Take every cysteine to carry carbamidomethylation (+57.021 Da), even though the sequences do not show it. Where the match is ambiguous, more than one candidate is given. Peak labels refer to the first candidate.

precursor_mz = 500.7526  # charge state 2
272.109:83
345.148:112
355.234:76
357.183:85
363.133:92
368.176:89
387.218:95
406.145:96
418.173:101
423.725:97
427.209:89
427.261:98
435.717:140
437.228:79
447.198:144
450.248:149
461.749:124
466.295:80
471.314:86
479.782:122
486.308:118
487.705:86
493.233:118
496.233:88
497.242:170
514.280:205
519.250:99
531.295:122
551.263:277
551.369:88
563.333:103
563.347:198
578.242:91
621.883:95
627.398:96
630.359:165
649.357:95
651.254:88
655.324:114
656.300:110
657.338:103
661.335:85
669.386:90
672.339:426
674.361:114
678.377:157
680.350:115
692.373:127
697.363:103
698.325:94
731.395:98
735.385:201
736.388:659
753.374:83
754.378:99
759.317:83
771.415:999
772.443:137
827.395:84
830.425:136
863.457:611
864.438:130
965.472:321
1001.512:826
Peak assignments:
m/z 450.248: y3+ +FQR
m/z 563.333: y4+ +I
m/z 735.385: y6+ +GD
m/z 863.457: y7+ +Q
m/z 551.263: b5+
m/z 698.325: b6+ +F
m/z 661.335: y5-NH3+
Proposed sequence: HQGDIFQR
Certainty: fairly confident, 90%
Other possibilities: none
Modified residues: none | Calculated monoisotopic mass: 999.4886 Da | Error: +2.0 ppm | Explained intensity: 15% | Protein's organism: Arabidopsis thaliana | Precursor neutral mass: 999.491 Da

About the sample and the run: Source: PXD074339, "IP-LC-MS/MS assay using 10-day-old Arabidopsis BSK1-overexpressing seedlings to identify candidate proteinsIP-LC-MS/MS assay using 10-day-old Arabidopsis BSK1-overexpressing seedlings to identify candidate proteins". The sample originates from Arabidopsis thaliana. The sample: material: seedlings; time: 10 days; extract: anti-GFP immunoprecipitation. Proteins were digested with trypsin. MS/MS on timsTOF Pro, fragmentation by CID.